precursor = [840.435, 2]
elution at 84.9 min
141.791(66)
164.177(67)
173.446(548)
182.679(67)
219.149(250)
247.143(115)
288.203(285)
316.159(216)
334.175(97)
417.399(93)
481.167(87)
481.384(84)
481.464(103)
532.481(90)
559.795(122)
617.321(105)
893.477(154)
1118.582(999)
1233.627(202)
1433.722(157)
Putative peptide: VFSLDPQYLVDDLR
Match confidence: 99%
Lower-ranked matches: n/a
PTMs: none
Chemical formula: C77H118N18O24
Theoretical neutral mass: 1678.8566 Da
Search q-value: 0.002
Order taken from the database: V1-F2, L4-D5, P6-Q7, Y8-L9, V10-D12, L13-R14
Peak assignments:
  1118.582 y9
  288.203 y2
  219.149 a2
  1433.722 y12
  893.477 y7
  559.795 y9++
  247.143 b2
  617.321 y5
  334.175 b3

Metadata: Sampled organism(s): Saccharomyces cerevisiae. The proteins underwent trypsin digestion. Acquired on Orbitrap Fusion.